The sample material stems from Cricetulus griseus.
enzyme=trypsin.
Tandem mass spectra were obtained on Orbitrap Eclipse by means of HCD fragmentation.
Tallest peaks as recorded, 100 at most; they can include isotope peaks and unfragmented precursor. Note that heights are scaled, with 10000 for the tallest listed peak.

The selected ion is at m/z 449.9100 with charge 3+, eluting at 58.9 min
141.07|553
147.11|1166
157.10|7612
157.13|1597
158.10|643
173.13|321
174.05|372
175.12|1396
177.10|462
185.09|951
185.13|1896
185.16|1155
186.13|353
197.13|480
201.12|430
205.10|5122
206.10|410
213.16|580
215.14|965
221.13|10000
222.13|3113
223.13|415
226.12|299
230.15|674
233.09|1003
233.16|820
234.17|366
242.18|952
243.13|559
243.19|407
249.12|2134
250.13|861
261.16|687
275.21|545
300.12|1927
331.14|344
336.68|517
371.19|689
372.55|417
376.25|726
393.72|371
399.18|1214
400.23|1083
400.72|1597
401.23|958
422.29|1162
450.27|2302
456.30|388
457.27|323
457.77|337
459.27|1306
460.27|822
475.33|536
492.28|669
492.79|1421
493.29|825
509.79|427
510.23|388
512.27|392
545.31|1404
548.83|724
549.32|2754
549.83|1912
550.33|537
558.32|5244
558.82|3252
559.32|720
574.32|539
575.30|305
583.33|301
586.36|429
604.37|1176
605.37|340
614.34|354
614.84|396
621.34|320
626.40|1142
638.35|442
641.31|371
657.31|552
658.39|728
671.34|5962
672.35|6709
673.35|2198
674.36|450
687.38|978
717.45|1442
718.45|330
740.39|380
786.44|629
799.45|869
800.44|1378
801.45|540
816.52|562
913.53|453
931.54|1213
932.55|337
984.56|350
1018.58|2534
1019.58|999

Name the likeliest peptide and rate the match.
TMPSDVLEVTKK 0.99

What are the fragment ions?
147.11  y1
205.10  a2
206.10  a2 isotope
233.09  b2
275.21  y2
300.12  internal PSD
372.55  y10³⁺
376.25  y3
399.18  internal PSDV
457.27  y8-H2O²⁺
457.77  y8-NH3²⁺
475.33  y4
509.79  y9²⁺
512.27  internal PSDVL
549.32  y10-H2O²⁺
549.83  y10-H2O²⁺ isotope
550.33  y10-H2O²⁺ 2nd isotope
558.32  y10²⁺
558.82  y10²⁺ isotope
559.32  y10²⁺ 2nd isotope
586.36  y5-H2O
604.37  y5
614.84  y11-H2O²⁺
641.31  internal PSDVLE
674.36  parent²⁺
717.45  y6
718.45  y6 isotope
816.52  y7
913.53  y8-H2O
931.54  y8
1018.58  y9
1019.58  y9 isotope